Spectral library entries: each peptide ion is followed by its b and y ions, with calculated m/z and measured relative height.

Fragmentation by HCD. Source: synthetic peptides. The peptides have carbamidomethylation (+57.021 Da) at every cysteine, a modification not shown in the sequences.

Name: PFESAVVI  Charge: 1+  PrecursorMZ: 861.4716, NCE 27
245.128;0.16 [b2]
374.171;0.53 [b3]
461.203;0.22 [b4]
532.240;0.55 [b5]
631.309;1.00 [b6]
730.377;0.36 [b7]

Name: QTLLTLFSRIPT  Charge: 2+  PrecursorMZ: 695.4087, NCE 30
120.066;0.04 [y1]
217.118;0.98 [y2]
230.114;0.43 [b2]
330.202;0.05 [y3]
343.198;0.31 [b3]
456.282;0.09 [b4]
486.303;0.08 [y4]
530.811;0.09 [b9^2+]
557.329;0.05 [b5]
573.336;0.36 [y5]
635.880;0.02 [b11^2+]
720.404;0.80 [y6]
817.482;0.02 [b7]
833.488;0.64 [y7]
934.536;1.00 [y8]
1047.620;0.51 [y9]
1060.615;0.13 [b9]
1160.704;0.30 [y10]
1173.699;0.23 [b10]
1261.751;0.04 [y11]

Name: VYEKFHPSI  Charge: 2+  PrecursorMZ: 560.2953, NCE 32
110.071;0.07 [imm(H)]
132.102;0.12 [y1]
219.134;0.22 [y2]
263.139;0.30 [b2]
316.187;1.00 [y3]
392.182;0.06 [b3]
429.229;0.05 [y7^2+]
451.232;0.04 [b7^2+]
453.246;0.11 [y4]
494.748;0.15 [b8^2+]
510.761;0.42 [y8^2+]
600.314;0.12 [y5]
667.345;0.10 [b5]
728.409;0.24 [y6]
804.404;0.46 [b6]
857.452;0.67 [y7]
1020.515;0.33 [y8]

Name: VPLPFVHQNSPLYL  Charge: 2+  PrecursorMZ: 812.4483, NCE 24
197.128;0.18 [b2]
295.165;0.36 [y2]
310.213;0.27 [b3]
505.302;0.36 [y4]
560.301;0.18 [b10^2+]
608.827;0.18 [b11^2+]
657.846;0.18 [y11^2+]
665.369;1.00 [b12^2+]
706.377;0.18 [y6]
746.901;0.73 [b13^2+]
762.914;0.18 [y13^2+]
1119.595;0.18 [b10]
1314.684;0.18 [y11]
1329.731;0.18 [b12]

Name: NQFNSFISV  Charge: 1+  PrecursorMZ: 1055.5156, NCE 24
243.109;0.16 [b2]
390.177;0.18 [b3]
465.271;0.02 [y4]
504.220;0.26 [b4]
552.303;0.01 [y5]
591.252;0.35 [b5]
666.346;0.09 [y6]
738.321;0.55 [b6]
813.414;0.16 [y7]
851.405;1.00 [b7]
938.437;0.29 [b8]
941.473;0.03 [y8]

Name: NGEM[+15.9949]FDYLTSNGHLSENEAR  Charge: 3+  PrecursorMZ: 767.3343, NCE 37
172.072;0.33 [b2]
175.119;0.21 [y1]
246.156;0.46 [y2]
301.114;0.35 [b3]
375.199;0.06 [y3]
448.150;0.06 [b4]
478.233;0.15 [y8^2+]
489.242;0.26 [y4]
506.744;0.07 [y9^2+]
563.765;0.07 [y10^2+]
607.281;0.16 [y11^2+]
618.284;0.15 [y5]
657.805;0.30 [y12^2+]
705.316;1.00 [y6]
714.347;0.13 [y13^2+]
795.879;0.10 [y14^2+]
818.400;0.76 [y7]
853.392;0.07 [y15^2+]
926.927;0.04 [y16^2+]
955.459;0.19 [y8]
1012.481;0.28 [y9]
1126.524;0.19 [y10]
1213.556;0.34 [y11]
1314.603;0.38 [y12]
1427.687;0.08 [y13]
1590.751;0.02 [y14]

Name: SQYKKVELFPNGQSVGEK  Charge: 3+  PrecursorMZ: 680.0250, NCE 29
147.113;0.08 [y1]
216.098;0.39 [b2]
276.155;0.02 [y2]
333.177;0.09 [y3]
379.161;0.06 [b3]
432.245;0.06 [y4]
458.230;0.85 [y9^2+]
488.777;0.04 [b8^2+]
507.256;0.01 [b4]
519.277;0.09 [y5]
531.764;0.14 [y10^2+]
562.311;0.13 [b9^2+]
610.837;0.02 [b10^2+]
635.351;0.03 [b5]
647.336;0.03 [y6]
667.859;0.02 [b11^2+]
704.357;0.20 [y7]
734.420;0.04 [b6]
766.409;0.02 [y14^2+]
803.915;0.01 [b14^2+]
818.400;0.23 [y8]
830.457;0.02 [y15^2+]
863.462;0.07 [b7]
911.989;0.07 [y16^2+]
915.453;1.00 [y9]
946.481;0.01 [b17^2+]
976.546;0.07 [b8]
1062.521;0.07 [y10]
1123.615;0.20 [b9]
1175.605;0.02 [y11]
1304.648;0.02 [y12]

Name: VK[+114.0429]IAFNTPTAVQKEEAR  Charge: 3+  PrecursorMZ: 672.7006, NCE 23
175.119;0.02 [y1]
246.156;0.06 [y2]
342.214;0.17 [b2]
375.199;0.01 [y3]
430.235;0.02 [y7^2+]
444.751;0.01 [b7^2+]
455.298;0.10 [b3]
526.335;0.03 [b4]
543.801;0.01 [b9^2+]
564.804;0.15 [y10^2+]
615.328;0.06 [y11^2+]
632.336;0.04 [y5]
672.349;1.00 [y12^2+]
745.884;0.15 [y13^2+]
760.395;0.06 [y6]
781.402;0.51 [y14^2+]
787.446;0.03 [b6]
821.452;0.01 [b14^2+]
837.944;0.95 [y15^2+]
885.973;0.07 [b15^2+]
888.494;0.05 [b7]
930.500;0.04 [y8]
959.013;0.03 [y16^2+]
1031.548;0.02 [y9]
1128.601;0.09 [y10]
1229.648;0.01 [y11]

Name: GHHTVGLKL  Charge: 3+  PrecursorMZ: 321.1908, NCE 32
132.102;0.36 [y1]
166.577;0.23 [b3^2+]
187.144;0.01 [y3^2+]
195.088;0.91 [b2]
217.101;0.06 [b4^2+]
260.197;1.00 [y2]
266.635;0.02 [b5^2+]
295.146;0.04 [b6^2+]
332.147;0.74 [b3]
373.281;0.05 [y3]
430.302;0.30 [y4]
433.194;0.33 [b4]
529.371;0.06 [y5]
532.263;0.07 [b5]
589.284;0.17 [b6]
702.368;0.02 [b7]

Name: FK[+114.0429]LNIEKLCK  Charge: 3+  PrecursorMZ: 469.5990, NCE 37
147.113;0.21 [y1]
274.665;0.03 [y4^2+]
307.143;1.00 [y2]
390.214;0.13 [b2]
395.728;0.06 [y6^2+]
420.228;0.64 [y3]
452.750;0.13 [y7^2+]
503.298;0.14 [b3]
509.292;0.18 [y8^2+]
548.323;0.47 [y4]
617.341;0.13 [b4]
630.361;0.02 [y9^2+]
677.365;0.39 [y5]
730.425;0.04 [b5]
790.449;0.16 [y6]
904.492;0.20 [y7]
1017.576;0.09 [y8]

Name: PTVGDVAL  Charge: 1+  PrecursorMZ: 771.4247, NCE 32
199.108;0.38 [b2]
203.139;0.05 [y2]
298.176;0.13 [b3]
355.198;0.10 [b4]
470.225;1.00 [b5]
569.293;0.27 [b6]
573.324;0.08 [y6]
640.330;0.16 [b7]

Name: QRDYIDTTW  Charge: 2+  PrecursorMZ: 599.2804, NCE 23
205.097;0.75 [y1]
285.167;0.02 [b2]
306.145;0.34 [y2]
396.188;0.04 [b6^2+]
407.193;0.04 [y3]
446.712;0.07 [b7^2+]
497.235;0.07 [b8^2+]
522.219;0.06 [y4]
563.257;0.02 [b4]
676.341;0.19 [b5]
791.368;0.20 [b6]
892.416;0.36 [b7]
993.464;1.00 [b8]